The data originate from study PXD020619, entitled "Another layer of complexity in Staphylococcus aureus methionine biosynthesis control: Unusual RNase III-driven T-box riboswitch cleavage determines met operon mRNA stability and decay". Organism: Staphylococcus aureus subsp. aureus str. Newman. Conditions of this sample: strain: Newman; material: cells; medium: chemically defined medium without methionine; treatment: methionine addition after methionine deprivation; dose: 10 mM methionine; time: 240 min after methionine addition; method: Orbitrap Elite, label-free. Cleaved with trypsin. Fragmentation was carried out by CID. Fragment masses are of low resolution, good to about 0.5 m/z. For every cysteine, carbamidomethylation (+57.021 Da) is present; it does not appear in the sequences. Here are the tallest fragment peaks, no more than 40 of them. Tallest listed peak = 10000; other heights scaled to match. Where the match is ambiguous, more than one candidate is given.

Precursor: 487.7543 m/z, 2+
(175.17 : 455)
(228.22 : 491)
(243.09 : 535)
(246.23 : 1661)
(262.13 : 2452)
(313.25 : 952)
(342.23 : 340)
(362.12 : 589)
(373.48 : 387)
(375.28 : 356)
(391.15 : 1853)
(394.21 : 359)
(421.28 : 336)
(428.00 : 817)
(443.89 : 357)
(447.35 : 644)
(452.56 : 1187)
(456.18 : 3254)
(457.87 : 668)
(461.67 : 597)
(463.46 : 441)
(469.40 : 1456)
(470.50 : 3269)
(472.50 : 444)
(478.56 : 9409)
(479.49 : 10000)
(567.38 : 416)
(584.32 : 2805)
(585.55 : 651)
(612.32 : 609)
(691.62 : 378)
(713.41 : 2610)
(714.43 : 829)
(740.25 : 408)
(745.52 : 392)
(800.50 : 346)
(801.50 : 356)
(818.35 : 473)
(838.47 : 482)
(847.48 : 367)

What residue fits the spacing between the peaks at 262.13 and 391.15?
The distance between the peaks is 129.02, which fits the residue mass of glutamate (E), 129.04.

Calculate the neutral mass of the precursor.
It comes to 973.494 Da, via (m/z − 1.00728) × 2.

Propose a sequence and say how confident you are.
{"RAQLDESR": "confident"}

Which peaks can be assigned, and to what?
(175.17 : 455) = y1
(228.22 : 491) = b2
(243.09 : 535) = ?
(246.23 : 1661) = ?
(262.13 : 2452) = y2
(313.25 : 952) = ?
(342.23 : 340) = ?
(362.12 : 589) = ?
(373.48 : 387) = ?
(375.28 : 356) = ?
(391.15 : 1853) = y3
(394.21 : 359) = ?
(421.28 : 336) = ?
(428.00 : 817) = ?
(443.89 : 357) = ?
(447.35 : 644) = ?
(452.56 : 1187) = ?
(456.18 : 3254) = ?
(457.87 : 668) = ?
(461.67 : 597) = ?
(463.46 : 441) = ?
(469.40 : 1456) = b4
(470.50 : 3269) = ?
(472.50 : 444) = ?
(478.56 : 9409) = precursor-H2O(2+)
(479.49 : 10000) = ?
(567.38 : 416) = b5-NH3
(584.32 : 2805) = b5
(585.55 : 651) = ?
(612.32 : 609) = ?
(691.62 : 378) = ?
(713.41 : 2610) = b6
(714.43 : 829) = b6 13C
(740.25 : 408) = ?
(745.52 : 392) = ?
(800.50 : 346) = ?
(801.50 : 356) = ?
(818.35 : 473) = y7
(838.47 : 482) = ?
(847.48 : 367) = ?

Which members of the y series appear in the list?
y1, y2, y3 and y7.

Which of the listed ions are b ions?
b2, b4, b5 and b6.

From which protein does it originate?
Chaperone protein ClpB (clpB, Q99VB5), residues 475 to 482.

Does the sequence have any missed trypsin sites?
missed=1; after R1.